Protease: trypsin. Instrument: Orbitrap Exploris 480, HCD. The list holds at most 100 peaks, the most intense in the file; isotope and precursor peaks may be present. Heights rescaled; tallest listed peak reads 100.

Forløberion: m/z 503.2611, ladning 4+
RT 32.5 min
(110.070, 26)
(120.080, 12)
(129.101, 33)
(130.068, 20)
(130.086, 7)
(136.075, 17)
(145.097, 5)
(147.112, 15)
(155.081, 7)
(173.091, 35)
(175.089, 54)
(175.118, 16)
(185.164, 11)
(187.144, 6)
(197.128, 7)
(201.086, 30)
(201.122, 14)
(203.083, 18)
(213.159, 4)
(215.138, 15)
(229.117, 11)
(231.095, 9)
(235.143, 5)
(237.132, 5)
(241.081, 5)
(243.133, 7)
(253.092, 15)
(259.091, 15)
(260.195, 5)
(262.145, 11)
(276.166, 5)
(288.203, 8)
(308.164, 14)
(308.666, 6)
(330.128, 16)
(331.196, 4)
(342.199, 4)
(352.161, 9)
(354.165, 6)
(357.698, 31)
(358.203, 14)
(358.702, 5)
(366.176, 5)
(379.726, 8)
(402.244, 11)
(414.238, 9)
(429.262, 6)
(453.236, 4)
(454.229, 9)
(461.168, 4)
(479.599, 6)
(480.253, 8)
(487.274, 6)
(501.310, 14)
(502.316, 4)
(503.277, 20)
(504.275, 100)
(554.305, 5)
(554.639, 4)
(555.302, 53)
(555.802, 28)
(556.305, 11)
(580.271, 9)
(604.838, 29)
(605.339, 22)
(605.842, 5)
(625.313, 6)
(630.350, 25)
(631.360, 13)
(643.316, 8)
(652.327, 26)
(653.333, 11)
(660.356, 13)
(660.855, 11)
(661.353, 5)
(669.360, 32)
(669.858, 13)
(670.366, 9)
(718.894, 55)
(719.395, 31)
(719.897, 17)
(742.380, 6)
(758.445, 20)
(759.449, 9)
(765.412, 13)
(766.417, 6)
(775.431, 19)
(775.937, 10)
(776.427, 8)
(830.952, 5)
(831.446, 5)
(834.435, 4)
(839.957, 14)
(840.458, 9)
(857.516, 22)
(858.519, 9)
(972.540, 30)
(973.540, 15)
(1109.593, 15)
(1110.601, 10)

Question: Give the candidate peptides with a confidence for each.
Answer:
1. MAEEIVEVHDVKEVNIR, probability 99%

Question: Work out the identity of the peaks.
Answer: {"175.118": "y1", "288.203": "y2", "402.244": "y3", "501.310": "y4", "630.350": "y5", "758.445": "y6", "379.726": "y6(2+)", "857.516": "y7", "429.262": "y7(2+)", "972.540": "y8", "1109.593": "y9", "555.302": "y9(2+)", "604.838": "y10(2+)", "669.360": "y11(2+)", "718.894": "y12(2+)", "479.599": "y12(3+)", "775.431": "y13(2+)", "839.957": "y14(2+)", "203.083": "b2", "461.168": "b4", "660.356": "y11-H2O(2+)", "830.952": "y14-H2O(2+)", "175.089": "a2", "173.091": "internal-AE-CO", "185.164": "internal-IV-CO", "201.086": "internal-AE", "201.122": "internal-VE-CO", "213.159": "internal-IV", "215.138": "internal-EI-CO", "229.117": "internal-VE", "231.095": "internal-EE-CO", "237.132": "internal-VH", "241.081": "internal-EE-H2O", "243.133": "internal-EI", "253.092": "internal-HD", "259.091": "internal-EE", "330.128": "internal-AEE", "342.199": "internal-EIV", "352.161": "internal-VHD", "366.176": "internal-EVH", "480.253": "internal-HDVK", "110.070": "immonium H", "502.316": "y4 isotope", "555.802": "y9(2+) isotope", "556.305": "y9(2+) 2nd isotope", "605.339": "y10(2+) isotope", "605.842": "y10(2+) 2nd isotope", "660.855": "y11-H2O(2+) isotope", "661.353": "y11-H2O(2+) 2nd isotope", "669.858": "y11(2+) isotope", "670.366": "y11(2+) 2nd isotope", "719.395": "y12(2+) isotope", "719.897": "y12(2+) 2nd isotope", "759.449": "y6 isotope", "775.937": "y13(2+) isotope", "831.446": "y14-H2O(2+) isotope", "840.458": "y14(2+) isotope", "858.519": "y7 isotope", "973.540": "y8 isotope", "1110.601": "y9 isotope"}

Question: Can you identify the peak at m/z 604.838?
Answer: Identity of m/z 604.838: y10(2+) - the last 10 residues (VHDVKEVNIR), charge 2+.

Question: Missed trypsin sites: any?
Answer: The count is 1, after K12.

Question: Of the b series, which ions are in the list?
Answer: b2 and b4.